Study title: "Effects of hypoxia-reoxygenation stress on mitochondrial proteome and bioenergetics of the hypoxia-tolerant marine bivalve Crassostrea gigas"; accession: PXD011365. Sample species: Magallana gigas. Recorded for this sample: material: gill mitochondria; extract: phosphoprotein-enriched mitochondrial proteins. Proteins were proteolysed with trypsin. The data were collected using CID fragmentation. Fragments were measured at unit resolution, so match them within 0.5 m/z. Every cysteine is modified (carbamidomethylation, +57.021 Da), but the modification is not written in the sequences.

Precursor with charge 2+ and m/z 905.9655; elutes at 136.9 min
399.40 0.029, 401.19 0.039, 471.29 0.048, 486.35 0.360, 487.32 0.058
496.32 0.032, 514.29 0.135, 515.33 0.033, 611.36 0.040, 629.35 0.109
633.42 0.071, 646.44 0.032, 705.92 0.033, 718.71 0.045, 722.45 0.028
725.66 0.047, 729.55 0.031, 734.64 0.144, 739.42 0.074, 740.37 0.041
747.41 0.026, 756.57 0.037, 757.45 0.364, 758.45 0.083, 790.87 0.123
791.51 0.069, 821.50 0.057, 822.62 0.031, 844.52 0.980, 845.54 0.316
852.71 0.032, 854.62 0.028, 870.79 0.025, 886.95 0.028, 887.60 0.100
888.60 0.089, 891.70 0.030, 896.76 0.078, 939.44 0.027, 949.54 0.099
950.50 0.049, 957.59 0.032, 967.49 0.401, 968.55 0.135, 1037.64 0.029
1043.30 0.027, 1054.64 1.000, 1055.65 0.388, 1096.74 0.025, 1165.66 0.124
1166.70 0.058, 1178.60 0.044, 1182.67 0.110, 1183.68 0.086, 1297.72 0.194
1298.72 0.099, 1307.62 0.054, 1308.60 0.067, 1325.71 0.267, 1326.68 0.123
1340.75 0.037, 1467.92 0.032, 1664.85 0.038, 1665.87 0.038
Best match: DDIGLDQPLPNFPELK (99%)
Precursor mass error: +0.9 ppm | Matched intensity: 86% | Bond coverage: 12 of 15 | Neutral mass: 1809.916 Da | Termini: one end was not made by the enzyme | Order not fixed by the main ion series: P13-L15
Matched peaks: 401.19 b4 | 486.35 y4 | 487.32 y4 M+1 | 496.32 b5-18 | 514.29 b5 | 515.33 b5 M+1 | 611.36 b6-18 | 629.35 b6 | 633.42 y5 | 705.92 y12(2+) | 734.64 y13(2+) | 739.42 b7-18 | 747.41 y6 | 757.45 b7 | 758.45 b7 M+1 | 790.87 y14(2+) | 844.52 y7 | 845.54 y7 M+1 | 949.54 b9-18 | 957.59 y8 | 967.49 b9 | 968.55 b9 M+1 | 1037.64 y9-17 | 1054.64 y9 | 1055.65 y9 M+1 | 1165.66 y10-17 | 1166.70 y10-17 M+1 | 1178.60 b11 | 1182.67 y10 | 1183.68 y10 M+1 | 1297.72 y11 | 1298.72 y11 M+1 | 1307.62 b12-18 | 1308.60 b12-17 | 1325.71 b12 | 1326.68 b12 M+1 | 1467.92 y13 | 1664.85 b15 | 1665.87 b15 M+1